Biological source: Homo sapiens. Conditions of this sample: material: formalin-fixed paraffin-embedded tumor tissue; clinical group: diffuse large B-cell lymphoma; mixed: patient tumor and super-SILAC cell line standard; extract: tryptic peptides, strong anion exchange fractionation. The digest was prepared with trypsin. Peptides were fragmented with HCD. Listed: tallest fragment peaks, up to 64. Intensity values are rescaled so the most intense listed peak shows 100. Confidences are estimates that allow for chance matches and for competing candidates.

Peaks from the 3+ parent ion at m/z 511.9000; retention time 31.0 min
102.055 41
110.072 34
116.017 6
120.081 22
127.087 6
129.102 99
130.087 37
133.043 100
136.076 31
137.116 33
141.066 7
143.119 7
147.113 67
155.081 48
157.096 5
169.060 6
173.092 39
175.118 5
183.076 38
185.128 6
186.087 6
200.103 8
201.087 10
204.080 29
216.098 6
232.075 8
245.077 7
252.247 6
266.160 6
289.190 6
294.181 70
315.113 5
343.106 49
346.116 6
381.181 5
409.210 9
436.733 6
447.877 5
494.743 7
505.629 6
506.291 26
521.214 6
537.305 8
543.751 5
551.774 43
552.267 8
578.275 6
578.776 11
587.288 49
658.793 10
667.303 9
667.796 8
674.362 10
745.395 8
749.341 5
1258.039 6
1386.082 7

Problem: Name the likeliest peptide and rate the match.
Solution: EAC[Carbamidomethyl]ANENAHKDFK
Estimated confidence: 0.99

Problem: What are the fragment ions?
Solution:
a(1): 102.06
imm H: 110.07
imm F: 120.08
y(1)-H2O: 129.10
y(1)-NH3: 130.09
imm C(cam): 133.04
y(1): 147.11
a(2): 173.09
b(2)-H2O: 183.08
int AN: 186.09
b(2): 201.09
int AC[Carbamidomethyl]-CO: 204.08
int AC[Carbamidomethyl]: 232.08
int HK: 266.16
y(2): 294.18
b(3)-H2O: 343.11
int C[Carbamidomethyl]AN: 346.12
y(3): 409.21
y(8)++: 494.74
y(4): 537.31
y(9)++: 551.77
y(10)-H2O++: 578.28
y(10)-NH3++: 578.78
y(10)++: 587.29
y(11)-NH3++: 658.79
y(11)++: 667.30
y(5): 674.36
y(6): 745.40

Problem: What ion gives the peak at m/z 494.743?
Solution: m/z 494.743: y(8)++, the last 8 residues (ENAHKDFK), charge 2+.

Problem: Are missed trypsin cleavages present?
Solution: No cut occurred after K10, so the count is 1.

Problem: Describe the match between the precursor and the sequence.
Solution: The m/z calculates to 511.8965, so the error is +6.8 ppm.

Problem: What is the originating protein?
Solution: RNA-binding protein FXR1 (FXR1, P51114), residues 139 to 151.